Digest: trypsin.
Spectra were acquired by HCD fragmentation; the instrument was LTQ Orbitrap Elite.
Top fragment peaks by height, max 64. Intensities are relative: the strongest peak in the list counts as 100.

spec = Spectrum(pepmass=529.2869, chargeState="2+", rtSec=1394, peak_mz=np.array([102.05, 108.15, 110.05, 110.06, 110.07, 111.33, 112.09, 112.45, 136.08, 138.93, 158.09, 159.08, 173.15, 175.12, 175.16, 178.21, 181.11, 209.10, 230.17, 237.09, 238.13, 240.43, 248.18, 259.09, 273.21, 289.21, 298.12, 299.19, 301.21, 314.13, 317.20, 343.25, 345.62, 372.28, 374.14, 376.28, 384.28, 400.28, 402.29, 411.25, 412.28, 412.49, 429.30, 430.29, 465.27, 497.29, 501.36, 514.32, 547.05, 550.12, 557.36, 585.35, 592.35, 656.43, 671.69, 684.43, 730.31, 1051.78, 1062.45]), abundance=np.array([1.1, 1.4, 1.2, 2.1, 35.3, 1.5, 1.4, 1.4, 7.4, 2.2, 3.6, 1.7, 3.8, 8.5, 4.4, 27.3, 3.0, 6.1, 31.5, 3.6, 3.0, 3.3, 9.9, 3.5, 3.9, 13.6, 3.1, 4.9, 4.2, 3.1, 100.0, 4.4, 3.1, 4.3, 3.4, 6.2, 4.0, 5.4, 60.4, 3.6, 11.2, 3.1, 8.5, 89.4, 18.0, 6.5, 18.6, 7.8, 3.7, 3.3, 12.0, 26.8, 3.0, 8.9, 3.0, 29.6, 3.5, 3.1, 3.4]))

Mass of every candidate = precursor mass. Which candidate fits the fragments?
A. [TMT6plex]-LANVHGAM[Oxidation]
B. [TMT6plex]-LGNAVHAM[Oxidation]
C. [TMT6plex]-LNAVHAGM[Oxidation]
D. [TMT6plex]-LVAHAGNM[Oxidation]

B, which is [TMT6plex]-LGNAVHAM[Oxidation].

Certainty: 0.95
Peaks accounted for: 110.07 H immonium, 230.17 whole tag, 684.43 b5, 585.35 b4, 557.36 a4, 656.43 a5, 514.32 b3, 497.29 b3-NH3, 400.28 b2, 343.25 b1, 372.28 a2, 411.25 b6++, 237.09 y2, 374.14 y3, 102.05 y1-CH4SO